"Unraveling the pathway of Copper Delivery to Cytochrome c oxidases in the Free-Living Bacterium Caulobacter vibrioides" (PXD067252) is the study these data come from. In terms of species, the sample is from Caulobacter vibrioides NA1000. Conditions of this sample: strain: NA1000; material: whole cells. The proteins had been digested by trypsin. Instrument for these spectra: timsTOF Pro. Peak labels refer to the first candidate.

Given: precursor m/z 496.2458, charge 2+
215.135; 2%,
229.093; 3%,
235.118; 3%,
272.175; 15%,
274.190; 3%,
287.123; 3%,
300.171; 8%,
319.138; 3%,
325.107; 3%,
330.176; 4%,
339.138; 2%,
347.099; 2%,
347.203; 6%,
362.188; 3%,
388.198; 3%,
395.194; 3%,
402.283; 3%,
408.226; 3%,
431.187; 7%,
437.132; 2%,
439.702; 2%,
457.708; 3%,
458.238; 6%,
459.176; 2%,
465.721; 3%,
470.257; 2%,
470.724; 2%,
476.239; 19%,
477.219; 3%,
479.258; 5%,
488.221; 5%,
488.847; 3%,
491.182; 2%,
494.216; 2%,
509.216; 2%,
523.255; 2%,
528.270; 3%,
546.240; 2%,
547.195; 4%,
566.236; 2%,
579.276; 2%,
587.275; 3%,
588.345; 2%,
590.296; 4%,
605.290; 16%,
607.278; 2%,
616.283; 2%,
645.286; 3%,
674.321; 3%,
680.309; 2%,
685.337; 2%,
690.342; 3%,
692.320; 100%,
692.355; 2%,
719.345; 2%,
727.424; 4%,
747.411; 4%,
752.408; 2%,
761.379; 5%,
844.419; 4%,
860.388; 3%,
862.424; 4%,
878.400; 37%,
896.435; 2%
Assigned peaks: 347.203 y3, 476.239 y4, 605.290 y5, 692.320 y6, 878.400 y7, 439.702 y7^2, 300.171 b2, 645.286 b5, 330.176 y3-NH3, 458.238 y4-H2O, 587.275 y5-H2O, 860.388 y7-H2O, 431.187 y7-NH3^2, 272.175 a2
Top candidate: IWSEETAR
Conf.: 0.99
PTMs: none | Elemental formula: C43H66N12O15 | Precursor mass error: -0.0 ppm | Bond coverage: 5 of 7 | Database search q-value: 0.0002 | Protein match: Acyl-CoA dehydrogenase (CCNA_01368, A0A0H3C7R5) | Residues: 76-83 | Taxon: Caulobacter vibrioides | Observed mass: 990.477 Da | Termini: one end was not made by the enzyme